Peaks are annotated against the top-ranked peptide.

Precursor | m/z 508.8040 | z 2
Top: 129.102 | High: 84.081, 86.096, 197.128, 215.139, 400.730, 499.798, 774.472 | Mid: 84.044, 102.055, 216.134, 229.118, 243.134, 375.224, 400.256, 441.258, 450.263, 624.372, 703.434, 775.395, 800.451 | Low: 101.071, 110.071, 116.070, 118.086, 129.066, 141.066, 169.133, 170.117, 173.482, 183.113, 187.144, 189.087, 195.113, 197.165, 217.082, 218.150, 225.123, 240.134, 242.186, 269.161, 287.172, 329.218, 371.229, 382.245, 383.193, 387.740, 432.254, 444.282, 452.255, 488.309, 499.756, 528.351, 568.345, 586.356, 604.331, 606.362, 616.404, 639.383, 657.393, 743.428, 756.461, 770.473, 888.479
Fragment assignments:
ion	m/z
y1 +V	118.086
y3 +KE	375.224
y4 +I	488.309
y5 +K	616.404
y6 +S	703.434
y7 +A	774.472
y7 2+	387.740
y8 2+ +L	444.282
b2 +EL	243.134
b7	770.473
b8 2+ +E	450.263
y2-H2O	229.118
y7-H2O	756.461
b2-H2O	225.123
b4-H2O	383.193
b6-H2O	624.372
b8-H2O 2+	441.258
a1	102.055
a2	215.139
precursor-H2O 2+	499.798
internal SK	216.134
internal KI	242.186
internal ASK-H2O	269.161
internal ASK	287.172
internal SKI	329.218
internal IKE	371.229
internal LASK	400.256
immonium E-H2O	84.044
immonium K-NH3	84.081
immonium L/I	86.096
Assignment: ELASKIKEV
Estimated probability: 0.99
Mods: none
Elemental formula: C45H81N11O15
Precursor error: +2.1 ppm
Intensity explained: 57%
Cleavages seen: 8 of 8
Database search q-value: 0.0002
Taxon: Homo sapiens

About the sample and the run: The sample is from Homo sapiens. The experiment did not involve protease digestion of the sample. Instrument: Orbitrap Fusion; fragmentation: HCD.